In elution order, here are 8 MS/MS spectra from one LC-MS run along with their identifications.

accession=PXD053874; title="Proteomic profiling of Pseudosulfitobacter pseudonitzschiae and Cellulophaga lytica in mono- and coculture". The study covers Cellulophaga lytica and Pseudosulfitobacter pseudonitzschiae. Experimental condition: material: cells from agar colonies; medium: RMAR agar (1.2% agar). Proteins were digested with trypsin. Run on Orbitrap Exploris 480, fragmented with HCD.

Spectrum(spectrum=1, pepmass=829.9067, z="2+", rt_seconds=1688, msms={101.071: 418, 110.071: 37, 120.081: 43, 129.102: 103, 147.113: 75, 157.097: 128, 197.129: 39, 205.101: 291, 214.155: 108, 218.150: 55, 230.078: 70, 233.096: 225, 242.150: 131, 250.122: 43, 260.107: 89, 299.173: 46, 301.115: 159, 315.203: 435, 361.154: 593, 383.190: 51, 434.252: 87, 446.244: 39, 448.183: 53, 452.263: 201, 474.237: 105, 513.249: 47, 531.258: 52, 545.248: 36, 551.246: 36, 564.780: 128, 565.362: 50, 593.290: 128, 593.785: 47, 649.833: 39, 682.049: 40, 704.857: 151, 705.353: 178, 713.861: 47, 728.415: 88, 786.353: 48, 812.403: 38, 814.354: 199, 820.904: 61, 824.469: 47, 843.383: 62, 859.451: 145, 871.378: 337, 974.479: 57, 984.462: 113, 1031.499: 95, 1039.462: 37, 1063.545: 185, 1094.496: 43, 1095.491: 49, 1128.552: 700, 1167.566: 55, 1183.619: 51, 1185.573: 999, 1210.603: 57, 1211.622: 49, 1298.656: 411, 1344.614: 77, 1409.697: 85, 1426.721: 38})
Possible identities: {"TMQLGPGDMYLHPAK": "99%"}
Assigned peaks: [(101.071, "imm(Q)"), (110.071, "imm(H)"), (129.102, "y1-H2O"), (147.113, "y1"), (205.101, "a2"), (214.155, "int(QL-CO)"), (218.150, "y2"), (233.096, "b2"), (242.150, "int(QL)"), (260.107, "int(MQ)"), (299.173, "int(QLG)"), (315.203, "y3"), (361.154, "b3"), (434.252, "y4-H2O"), (446.244, "a4"), (452.263, "y4"), (474.237, "b4"), (513.249, "b5-H2O"), (531.258, "b5"), (564.780, "y10++"), (593.290, "y11++"), (649.833, "y12++"), (704.857, "y13-H2O++"), (705.353, "y13-NH3++"), (713.861, "y13++"), (728.415, "y6"), (820.904, "precursor-H2O++"), (859.451, "y7"), (974.479, "y8"), (1031.499, "y9"), (1128.552, "y10"), (1167.566, "y11-H2O"), (1185.573, "y11"), (1298.656, "y12"), (1344.614, "b12"), (1409.697, "y13-NH3"), (1426.721, "y13")]

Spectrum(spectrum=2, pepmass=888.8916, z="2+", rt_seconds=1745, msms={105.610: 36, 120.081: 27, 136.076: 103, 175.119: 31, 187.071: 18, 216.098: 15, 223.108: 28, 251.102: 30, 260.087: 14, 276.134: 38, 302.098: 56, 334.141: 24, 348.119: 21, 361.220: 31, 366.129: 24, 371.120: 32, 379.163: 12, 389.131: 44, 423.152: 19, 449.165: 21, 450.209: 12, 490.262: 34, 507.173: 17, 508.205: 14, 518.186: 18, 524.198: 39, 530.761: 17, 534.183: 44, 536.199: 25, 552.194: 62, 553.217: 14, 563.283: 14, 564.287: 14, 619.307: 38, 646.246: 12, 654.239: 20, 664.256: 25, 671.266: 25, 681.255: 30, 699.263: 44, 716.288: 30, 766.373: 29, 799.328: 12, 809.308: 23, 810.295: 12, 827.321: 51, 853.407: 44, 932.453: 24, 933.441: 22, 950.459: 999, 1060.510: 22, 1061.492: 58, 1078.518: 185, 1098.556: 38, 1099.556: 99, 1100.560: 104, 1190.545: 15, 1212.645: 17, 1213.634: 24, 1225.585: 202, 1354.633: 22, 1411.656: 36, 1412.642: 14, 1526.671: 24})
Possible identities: {"YSDGEFQPSFEESVR": "99%"}
Assigned peaks: [(120.081, "imm(F)"), (136.076, "imm(Y)"), (175.119, "y1"), (187.071, "int(GE)"), (223.108, "a2"), (251.102, "b2"), (260.087, "int(SDG)"), (276.134, "int(FQ)"), (302.098, "int(DGE)"), (334.141, "int(GEF)"), (348.119, "b3-H2O"), (361.220, "y3"), (366.129, "b3"), (389.131, "int(SDGE)"), (423.152, "b4"), (449.165, "int(DGEF)"), (490.262, "y4"), (524.198, "a5"), (530.761, "y9-H2O++"), (534.183, "b5-H2O"), (552.194, "b5"), (619.307, "y5"), (671.266, "a6"), (681.255, "b6-H2O"), (699.263, "b6"), (766.373, "y6"), (799.328, "a7"), (809.308, "b7-H2O"), (810.295, "b7-NH3"), (827.321, "b7"), (853.407, "y7"), (932.453, "y8-H2O"), (950.459, "y8"), (1060.510, "y9-H2O"), (1061.492, "y9-NH3"), (1078.518, "y9"), (1225.585, "y10"), (1354.633, "y11"), (1411.656, "y12"), (1526.671, "y13")]

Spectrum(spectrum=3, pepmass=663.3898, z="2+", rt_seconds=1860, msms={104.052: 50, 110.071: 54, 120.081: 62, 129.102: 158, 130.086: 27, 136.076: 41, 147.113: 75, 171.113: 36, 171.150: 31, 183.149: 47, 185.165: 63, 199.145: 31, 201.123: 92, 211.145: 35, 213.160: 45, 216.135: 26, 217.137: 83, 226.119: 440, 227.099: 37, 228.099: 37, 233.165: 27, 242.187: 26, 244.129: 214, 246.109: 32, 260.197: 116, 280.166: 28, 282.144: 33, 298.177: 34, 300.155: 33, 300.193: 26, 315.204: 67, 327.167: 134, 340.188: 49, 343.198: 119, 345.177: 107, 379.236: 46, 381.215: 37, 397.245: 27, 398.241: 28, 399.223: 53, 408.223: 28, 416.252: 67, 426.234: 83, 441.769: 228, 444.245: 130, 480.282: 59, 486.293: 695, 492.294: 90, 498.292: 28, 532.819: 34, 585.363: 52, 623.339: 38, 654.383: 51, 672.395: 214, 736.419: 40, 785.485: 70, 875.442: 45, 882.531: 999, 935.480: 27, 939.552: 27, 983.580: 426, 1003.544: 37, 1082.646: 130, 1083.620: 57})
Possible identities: {"GSVVTPISVPEIK": "99%"}
Assigned peaks: [(129.102, "y1-H2O"), (130.086, "y1-NH3"), (147.113, "y1"), (171.150, "int(VV-CO)"), (183.149, "int(PI-CO)"), (199.145, "int(VV)"), (201.123, "int(VT)"), (211.145, "int(PI)"), (216.135, "a3"), (226.119, "b3-H2O"), (242.187, "y2-H2O"), (244.129, "b3"), (260.197, "y2"), (280.166, "int(VTP-H2O)"), (298.177, "int(VTP)"), (300.193, "int(VVT)"), (315.204, "a4"), (340.188, "int(PEI)"), (343.198, "b4"), (397.245, "int(VVTP)"), (399.223, "int(TPIS)"), (416.252, "a5"), (426.234, "b5-H2O"), (441.769, "y8++"), (444.245, "b5"), (486.293, "y4"), (492.294, "y9++"), (532.819, "y10-H2O++"), (585.363, "y5"), (623.339, "int(PISVPE)"), (654.383, "b7"), (672.395, "y6"), (785.485, "y7"), (882.531, "y8"), (983.580, "y9"), (1082.646, "y10")]

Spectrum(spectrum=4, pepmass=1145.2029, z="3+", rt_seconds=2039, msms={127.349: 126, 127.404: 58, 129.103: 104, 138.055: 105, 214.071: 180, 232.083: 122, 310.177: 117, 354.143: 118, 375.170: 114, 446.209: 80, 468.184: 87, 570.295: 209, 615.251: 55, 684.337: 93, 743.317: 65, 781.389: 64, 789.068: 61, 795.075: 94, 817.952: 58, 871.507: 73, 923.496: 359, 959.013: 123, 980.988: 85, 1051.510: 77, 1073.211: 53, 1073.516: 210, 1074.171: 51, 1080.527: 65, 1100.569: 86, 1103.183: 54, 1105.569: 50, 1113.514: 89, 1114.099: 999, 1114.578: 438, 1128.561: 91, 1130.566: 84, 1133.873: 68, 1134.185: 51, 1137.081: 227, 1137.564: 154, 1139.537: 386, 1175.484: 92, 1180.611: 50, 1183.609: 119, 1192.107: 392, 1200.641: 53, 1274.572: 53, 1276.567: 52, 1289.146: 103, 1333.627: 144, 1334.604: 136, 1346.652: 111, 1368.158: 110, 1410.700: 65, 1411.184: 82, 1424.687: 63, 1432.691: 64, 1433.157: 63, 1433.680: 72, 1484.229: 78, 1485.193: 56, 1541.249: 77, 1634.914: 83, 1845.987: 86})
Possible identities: {"ESHNFQDSMVVSLGLNDKVGYGEATANPYYK": "90%"}
Assigned peaks: [(129.103, "y1-H2O"), (310.177, "y2"), (354.143, "b3"), (375.170, "int(NPY)"), (468.184, "b4"), (570.295, "y4"), (615.251, "b5"), (684.337, "y5"), (743.317, "b6"), (1080.527, "y20++"), (1113.514, "y10"), (1139.537, "precursor-NH3+++"), (1175.484, "b10"), (1274.572, "b11"), (1276.567, "y11"), (1333.627, "y12"), (1432.691, "y13")]

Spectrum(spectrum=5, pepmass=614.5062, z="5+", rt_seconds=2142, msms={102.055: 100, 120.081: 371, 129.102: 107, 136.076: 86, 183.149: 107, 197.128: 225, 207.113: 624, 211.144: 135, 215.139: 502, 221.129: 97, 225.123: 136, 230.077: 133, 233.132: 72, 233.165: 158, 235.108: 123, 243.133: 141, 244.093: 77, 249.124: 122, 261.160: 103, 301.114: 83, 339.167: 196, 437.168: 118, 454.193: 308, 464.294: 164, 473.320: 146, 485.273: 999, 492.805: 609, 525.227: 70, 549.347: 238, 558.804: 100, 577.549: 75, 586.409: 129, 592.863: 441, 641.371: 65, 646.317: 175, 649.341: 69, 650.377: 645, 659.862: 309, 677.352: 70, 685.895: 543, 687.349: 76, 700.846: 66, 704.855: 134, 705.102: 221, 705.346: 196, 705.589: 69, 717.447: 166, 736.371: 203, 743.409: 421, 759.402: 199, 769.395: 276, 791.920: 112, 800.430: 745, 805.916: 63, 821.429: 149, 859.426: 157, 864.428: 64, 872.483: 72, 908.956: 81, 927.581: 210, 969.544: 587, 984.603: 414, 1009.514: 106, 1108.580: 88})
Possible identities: {"SFENEGVVFDKVFLDRTFPHENANTR": "90%"}
Assigned peaks: [(102.055, "imm(E)"), (120.081, "imm(F)"), (207.113, "a2"), (235.108, "b2"), (687.349, "y17+++"), (736.371, "y18+++"), (769.395, "y19+++"), (821.429, "y21+++"), (859.426, "y14++"), (908.956, "y15++")]
Another precursor seems to contribute: ELNDADSIGPIMLGLRK, 3+, precursor 614.67. Ions: b2 243.133, y4 473.320, y6 717.447, y8 927.581, y9 984.603

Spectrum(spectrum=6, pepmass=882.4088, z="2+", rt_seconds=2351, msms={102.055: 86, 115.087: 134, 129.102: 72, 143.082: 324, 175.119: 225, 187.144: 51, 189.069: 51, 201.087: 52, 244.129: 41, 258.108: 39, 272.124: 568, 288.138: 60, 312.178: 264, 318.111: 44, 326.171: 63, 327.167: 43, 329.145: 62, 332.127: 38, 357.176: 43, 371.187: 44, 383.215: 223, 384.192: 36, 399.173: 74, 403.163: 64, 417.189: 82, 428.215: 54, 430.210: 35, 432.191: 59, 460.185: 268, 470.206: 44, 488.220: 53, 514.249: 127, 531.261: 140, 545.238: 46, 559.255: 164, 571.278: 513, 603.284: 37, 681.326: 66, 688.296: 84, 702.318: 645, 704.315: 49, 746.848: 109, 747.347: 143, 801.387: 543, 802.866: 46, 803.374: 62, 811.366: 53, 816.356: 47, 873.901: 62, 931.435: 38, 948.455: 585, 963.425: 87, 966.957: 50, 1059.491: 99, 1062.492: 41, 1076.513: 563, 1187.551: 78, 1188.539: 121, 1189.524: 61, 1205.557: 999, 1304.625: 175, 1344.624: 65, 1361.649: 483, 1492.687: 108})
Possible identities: {"AAEMGVEQFVMGMAHR": "99%"}
Assigned peaks: [(102.055, "imm(E)"), (115.087, "a2"), (143.082, "b2"), (175.119, "y1"), (189.069, "int(MG)"), (201.087, "int(AE)"), (244.129, "a3"), (258.108, "int(EQ)"), (272.124, "b3"), (288.138, "int(MGV)"), (312.178, "y2"), (318.111, "int(EMG)"), (332.127, "int(AEM)"), (357.176, "int(VEQ)"), (383.215, "y3"), (403.163, "b4"), (432.191, "a5"), (460.185, "b5"), (531.261, "a6"), (559.255, "b6"), (571.278, "y5"), (603.284, "y10++"), (681.326, "y12++"), (688.296, "b7"), (702.318, "y6"), (746.848, "y13++"), (747.347, "y13++ M+1"), (801.387, "y7"), (811.366, "y14++"), (816.356, "b8"), (931.435, "y8-NH3"), (948.455, "y8"), (963.425, "b9"), (1059.491, "y9-NH3"), (1062.492, "b10"), (1076.513, "y9"), (1187.551, "y10-H2O"), (1188.539, "y10-NH3"), (1205.557, "y10"), (1304.625, "y11"), (1344.624, "y12-NH3"), (1361.649, "y12"), (1492.687, "y13")]

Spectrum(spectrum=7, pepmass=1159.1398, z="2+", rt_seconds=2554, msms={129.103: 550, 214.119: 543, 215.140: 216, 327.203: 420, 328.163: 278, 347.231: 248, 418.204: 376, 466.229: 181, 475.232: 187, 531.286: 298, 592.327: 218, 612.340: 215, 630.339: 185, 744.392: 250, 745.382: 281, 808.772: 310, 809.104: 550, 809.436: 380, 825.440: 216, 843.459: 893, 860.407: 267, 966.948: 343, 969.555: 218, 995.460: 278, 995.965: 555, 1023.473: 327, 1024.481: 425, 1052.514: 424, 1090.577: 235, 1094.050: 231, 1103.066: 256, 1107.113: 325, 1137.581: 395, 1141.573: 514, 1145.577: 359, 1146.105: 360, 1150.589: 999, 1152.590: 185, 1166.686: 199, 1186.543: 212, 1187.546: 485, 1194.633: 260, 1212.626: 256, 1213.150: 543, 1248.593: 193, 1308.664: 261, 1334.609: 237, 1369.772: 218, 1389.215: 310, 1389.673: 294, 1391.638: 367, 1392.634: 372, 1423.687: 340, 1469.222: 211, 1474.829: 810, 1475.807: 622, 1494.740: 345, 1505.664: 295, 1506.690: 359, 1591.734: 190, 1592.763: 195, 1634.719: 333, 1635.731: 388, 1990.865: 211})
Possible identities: {"TKAESLNVPIISEQEFLAKLS": "90%"}
Assigned peaks: [(347.231, "y3"), (612.340, "b6-H2O"), (630.339, "b6"), (744.392, "b7"), (825.440, "b8-H2O"), (843.459, "b8"), (1166.686, "b11"), (1474.829, "y13")]

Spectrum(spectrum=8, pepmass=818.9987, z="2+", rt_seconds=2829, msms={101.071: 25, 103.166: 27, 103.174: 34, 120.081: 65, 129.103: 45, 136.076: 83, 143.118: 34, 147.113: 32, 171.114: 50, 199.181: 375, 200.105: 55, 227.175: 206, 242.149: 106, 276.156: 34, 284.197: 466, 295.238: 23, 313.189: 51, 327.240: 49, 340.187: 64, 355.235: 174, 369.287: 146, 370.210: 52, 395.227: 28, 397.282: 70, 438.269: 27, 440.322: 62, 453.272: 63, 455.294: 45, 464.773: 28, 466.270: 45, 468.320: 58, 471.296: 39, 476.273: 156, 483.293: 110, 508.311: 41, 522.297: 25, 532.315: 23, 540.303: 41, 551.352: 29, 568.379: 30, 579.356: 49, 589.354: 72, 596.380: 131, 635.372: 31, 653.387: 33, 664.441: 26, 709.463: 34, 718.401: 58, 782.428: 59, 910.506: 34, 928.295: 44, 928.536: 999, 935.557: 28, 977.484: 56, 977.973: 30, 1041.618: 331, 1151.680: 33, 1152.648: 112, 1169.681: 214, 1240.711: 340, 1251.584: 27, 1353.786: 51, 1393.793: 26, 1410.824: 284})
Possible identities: {"IIGLAQLPLEISLEK": "99%"}
Assigned peaks: [(101.071, "imm(Q)"), (129.103, "y1-H2O"), (143.118, "int(IG-CO)"), (147.113, "y1"), (171.114, "int(IG)"), (199.181, "a2"), (200.105, "int(AQ)"), (227.175, "b2"), (242.149, "int(QL)"), (276.156, "y2"), (284.197, "b3"), (313.189, "int(LAQ)"), (340.187, "int(PLE)"), (355.235, "int(IGLA)"), (369.287, "a4"), (370.210, "int(GLAQ)"), (397.282, "b4"), (440.322, "a5"), (453.272, "int(LPLE)"), (464.773, "y8++"), (468.320, "b5"), (476.273, "y4"), (540.303, "int(PLEIS)"), (568.379, "a6"), (579.356, "b6-NH3"), (589.354, "y5"), (596.380, "b6"), (653.387, "int(PLEISL)"), (709.463, "b7"), (718.401, "y6"), (928.536, "y8"), (1041.618, "y9"), (1151.680, "y10-H2O"), (1152.648, "y10-NH3"), (1169.681, "y10"), (1240.711, "y11"), (1393.793, "y13-NH3"), (1410.824, "y13")]